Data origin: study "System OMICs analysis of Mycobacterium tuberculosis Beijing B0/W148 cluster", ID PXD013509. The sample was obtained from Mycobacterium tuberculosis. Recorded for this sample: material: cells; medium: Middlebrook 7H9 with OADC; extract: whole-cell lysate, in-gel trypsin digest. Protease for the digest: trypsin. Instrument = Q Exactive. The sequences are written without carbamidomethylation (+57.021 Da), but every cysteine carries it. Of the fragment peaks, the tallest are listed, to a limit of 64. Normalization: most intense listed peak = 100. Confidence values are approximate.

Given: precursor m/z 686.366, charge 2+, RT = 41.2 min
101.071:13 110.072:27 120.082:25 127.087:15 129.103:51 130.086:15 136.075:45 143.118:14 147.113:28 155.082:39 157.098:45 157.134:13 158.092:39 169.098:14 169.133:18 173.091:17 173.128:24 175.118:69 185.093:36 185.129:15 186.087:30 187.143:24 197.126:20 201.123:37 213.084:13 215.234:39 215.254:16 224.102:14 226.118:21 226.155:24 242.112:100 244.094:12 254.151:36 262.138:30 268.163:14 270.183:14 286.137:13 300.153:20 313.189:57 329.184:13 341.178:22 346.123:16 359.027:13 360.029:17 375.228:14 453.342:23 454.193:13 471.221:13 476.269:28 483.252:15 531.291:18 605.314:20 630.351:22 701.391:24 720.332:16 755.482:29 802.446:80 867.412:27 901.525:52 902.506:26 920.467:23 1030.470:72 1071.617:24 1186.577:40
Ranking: {"NADGLVTAVVQER": 0.99}
PTMs: none; Elemental formula: C57H98N18O21; Share of listed intensity explained: 25%; Bond coverage: 8 of 12; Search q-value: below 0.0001; Observed mass: 1370.717 Da; Order not shown by the fragments: N1-A2, G4-L5, V10-E12
Peak annotations:
101.071 13 immonium Q
110.072 27 n/a
120.082 25 n/a
127.087 15 n/a
129.103 51 n/a
130.086 15 n/a
136.075 45 n/a
143.118 14 n/a
147.113 28 n/a
155.082 39 n/a
157.098 45 n/a
157.134 13 n/a
158.092 39 a2
169.098 14 n/a
169.133 18 n/a
173.091 17 n/a
173.128 24 n/a
175.118 69 y1
185.093 36 n/a
185.129 15 n/a
186.087 30 b2
187.143 24 n/a
197.126 20 n/a
201.123 37 n/a
213.084 13 n/a
215.234 39 n/a
215.254 16 n/a
224.102 14 n/a
226.118 21 n/a
226.155 24 n/a
242.112 100 n/a
244.094 12 int ADG
254.151 36 n/a
262.138 30 n/a
268.163 14 n/a
270.183 14 int GLV
286.137 13 int DGL
300.153 20 n/a
313.189 57 n/a
329.184 13 n/a
341.178 22 n/a
346.123 16 n/a
359.027 13 n/a
360.029 17 n/a
375.228 14 n/a
453.342 23 n/a
454.193 13 b5-NH3
471.221 13 b5
476.269 28 n/a
483.252 15 n/a
531.291 18 y4
605.314 20 n/a
630.351 22 y5
701.391 24 y6
720.332 16 n/a
755.482 29 n/a
802.446 80 y7
867.412 27 n/a
901.525 52 y8
902.506 26 n/a
920.467 23 n/a
1030.470 72 n/a
1071.617 24 y10
1186.577 40 n/a
Another precursor seems to contribute: SPGVYFDETIDK [z=2] - 147.113 -> y1, 185.093 -> b2, 242.112 -> b3, 262.138 -> y2, 476.269 -> y4, 605.314 -> y5, 867.412 -> y7, 1030.470 -> y8